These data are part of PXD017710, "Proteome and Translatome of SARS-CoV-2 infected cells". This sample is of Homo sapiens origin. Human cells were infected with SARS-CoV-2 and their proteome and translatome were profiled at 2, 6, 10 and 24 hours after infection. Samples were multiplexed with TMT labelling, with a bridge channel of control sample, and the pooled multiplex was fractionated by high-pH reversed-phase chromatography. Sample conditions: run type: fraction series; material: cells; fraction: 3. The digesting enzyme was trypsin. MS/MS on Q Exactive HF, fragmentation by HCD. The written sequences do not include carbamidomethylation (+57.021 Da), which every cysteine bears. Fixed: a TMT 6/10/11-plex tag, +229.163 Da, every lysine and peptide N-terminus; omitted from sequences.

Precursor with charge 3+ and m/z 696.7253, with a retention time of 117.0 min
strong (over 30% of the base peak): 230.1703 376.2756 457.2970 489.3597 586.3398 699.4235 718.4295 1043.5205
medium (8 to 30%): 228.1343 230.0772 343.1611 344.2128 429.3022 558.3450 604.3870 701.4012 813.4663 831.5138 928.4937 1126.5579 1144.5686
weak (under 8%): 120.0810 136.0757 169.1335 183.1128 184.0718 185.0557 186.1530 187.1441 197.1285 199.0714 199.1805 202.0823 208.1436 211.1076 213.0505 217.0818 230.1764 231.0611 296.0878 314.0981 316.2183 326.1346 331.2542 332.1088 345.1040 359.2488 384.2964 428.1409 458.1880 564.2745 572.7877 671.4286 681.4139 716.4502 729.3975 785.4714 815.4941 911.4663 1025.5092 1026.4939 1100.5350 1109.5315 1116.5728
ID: NLELNDDTILNDIK (99%)
Modified residues: only the fixed ones
Molecular formula: C85[13C]8H156N20[15N]2O31
Mass error: +1.2 ppm
Bond coverage: 13 of 13
Protein match: Tetratricopeptide repeat protein 27 (TTC27, Q6P3X3)
Residues: 314-327
Taxon: Homo sapiens
Precursor neutral mass: 2087.154 Da
Fragment annotation:
- 586.3398: b3
- 376.2756: y1
- 489.3597: y2
- 230.1703: tag ion
- 699.4235: b4
- 1043.5205: b7
- 718.4295: y4
- 457.2970: b2
- 1126.5579: b8-H2O
- 344.2128: b1
- 604.3870: y3
- 831.5138: y5
- 813.4663: b5
- 928.4937: b6
- 1144.5686: b8
- 230.0772: ND internal
- 429.3022: a2
- 343.1611: LND internal
- 558.3450: a3
- 701.4012: y4-NH3
- 228.1343: LN internal
- 314.0981: DDT-H2O internal
- 671.4286: a4
- 217.0818: DT internal
- 1116.5728: a8
- 1026.4939: b7-NH3
- 332.1088: DDT internal
- 681.4139: b4-H2O
- 202.0823: ND-CO internal
- 231.0611: DD internal
- 345.1040: NDD internal
- 199.0714: DT-H2O internal
- 785.4714: a5
- 911.4663: b6-NH3
- 316.2183: a1
- 1025.5092: b7-H2O
- 458.1880: LNDD internal
- 359.2488: y1-NH3